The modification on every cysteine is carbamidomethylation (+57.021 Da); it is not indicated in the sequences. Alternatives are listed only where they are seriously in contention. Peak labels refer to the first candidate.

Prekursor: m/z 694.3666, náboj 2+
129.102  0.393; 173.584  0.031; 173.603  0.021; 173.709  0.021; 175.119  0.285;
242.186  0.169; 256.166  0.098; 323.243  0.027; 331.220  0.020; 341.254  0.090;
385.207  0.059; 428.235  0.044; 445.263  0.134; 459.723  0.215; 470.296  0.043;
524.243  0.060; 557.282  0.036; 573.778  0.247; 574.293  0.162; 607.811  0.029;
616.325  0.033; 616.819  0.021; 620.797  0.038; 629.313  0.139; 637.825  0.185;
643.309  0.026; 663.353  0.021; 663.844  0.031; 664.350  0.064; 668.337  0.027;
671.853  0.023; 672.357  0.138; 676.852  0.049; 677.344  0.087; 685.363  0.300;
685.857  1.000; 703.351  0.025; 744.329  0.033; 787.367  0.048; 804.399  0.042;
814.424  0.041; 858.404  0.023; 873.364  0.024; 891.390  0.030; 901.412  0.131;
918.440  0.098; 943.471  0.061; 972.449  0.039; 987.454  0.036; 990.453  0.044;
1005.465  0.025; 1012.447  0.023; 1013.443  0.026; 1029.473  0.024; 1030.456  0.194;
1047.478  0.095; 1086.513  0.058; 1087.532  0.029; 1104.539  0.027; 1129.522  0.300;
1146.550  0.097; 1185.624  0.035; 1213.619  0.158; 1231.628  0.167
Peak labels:
- 175.119: y1 +R
- 331.220: y2 +R
- 445.263: y3 +N
- 703.351: y5 +EE
- 804.399: y6 +T
- 918.440: y7 +N
- 459.723: y7^2
- 1047.478: y8 +E
- 524.243: y8^2
- 1146.550: y9 +V
- 573.778: y9^2
- 637.825: y10^2 +K
- 242.186: b2 +IK
- 341.254: b3 +V
- 470.296: b4 +E
- 814.424: b7 +NTE
- 943.471: b8 +E
- 1213.619: b10 +NR
- 428.235: y3-NH3
- 557.282: y4-NH3
- 787.367: y6-NH3
- 901.412: y7-NH3
- 1029.473: y8-H2O
- 1030.456: y8-NH3
- 1129.522: y9-NH3
- 629.313: y10-NH3^2
- 323.243: b3-H2O
- 1185.624: a10
- 685.363: prec-H2O^2
- 685.857: prec-NH3^2
Candidates:
  IKVENTEENRR - 99%
Modifications: none; Calculated monoisotopic mass: 1386.7215 Da; Precursor mass error: -2.1 ppm; Matched intensity: 69%; Backbone bonds with an ion: 10 of 10; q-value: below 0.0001; Residues whose order the peaks leave open: none

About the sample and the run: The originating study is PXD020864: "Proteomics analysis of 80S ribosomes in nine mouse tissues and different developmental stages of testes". Species of origin: Mus musculus. Sample details: material: liver; time: adult; extract: 80S ribosome (monosome) proteins. Digestion protease: trypsin. The peptide ions were fragmented by HCD; the mass spectrometer was Orbitrap Fusion Lumos.